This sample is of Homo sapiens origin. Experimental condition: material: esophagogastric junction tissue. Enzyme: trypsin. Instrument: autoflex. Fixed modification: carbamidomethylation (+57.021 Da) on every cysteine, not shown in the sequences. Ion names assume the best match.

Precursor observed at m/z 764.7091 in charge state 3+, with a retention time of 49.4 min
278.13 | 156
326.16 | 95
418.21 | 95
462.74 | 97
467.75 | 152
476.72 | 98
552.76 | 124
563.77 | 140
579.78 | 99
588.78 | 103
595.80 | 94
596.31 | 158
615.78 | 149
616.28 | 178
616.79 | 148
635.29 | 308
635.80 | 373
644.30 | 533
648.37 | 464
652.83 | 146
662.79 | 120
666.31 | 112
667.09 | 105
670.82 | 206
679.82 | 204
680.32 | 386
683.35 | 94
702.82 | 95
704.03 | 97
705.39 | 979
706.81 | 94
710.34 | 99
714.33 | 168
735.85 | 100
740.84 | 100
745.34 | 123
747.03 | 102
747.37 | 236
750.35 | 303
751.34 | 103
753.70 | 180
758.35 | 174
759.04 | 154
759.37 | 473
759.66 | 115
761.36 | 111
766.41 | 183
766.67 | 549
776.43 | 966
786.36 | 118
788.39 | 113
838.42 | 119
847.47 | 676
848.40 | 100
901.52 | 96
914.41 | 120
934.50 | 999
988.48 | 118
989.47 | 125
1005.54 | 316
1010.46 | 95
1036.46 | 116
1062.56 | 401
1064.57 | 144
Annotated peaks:
m/z 648.37: y6
m/z 705.39: y7 +G
m/z 776.43: y8 +A
m/z 847.47: y9 +A
m/z 934.50: y10 +S
m/z 467.75: y10++
m/z 1005.54: y11 +A
m/z 1062.56: y12 +G
m/z 595.80: y13++ +Q
m/z 652.83: y14++ +N
m/z 988.48: b9
m/z 644.30: b12++ +NQG
m/z 679.82: b13++ +A
m/z 635.29: b12-H2O++
m/z 670.82: b13-H2O++
m/z 714.33: b14-H2O++
m/z 750.35: b15-NH3++
m/z 635.80: b12-H2O++ M+1
Ranked matches: {"ETGFHLTTTNQGASAAGPGFSLK": "90%"}
Chemical formula: C100H154N28O34 | Calculated monoisotopic mass: 2291.1182 Da | Matched intensity: 53% | Bonds covered: 9 of 22 | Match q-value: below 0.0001 | Neutral mass: 2291.105 Da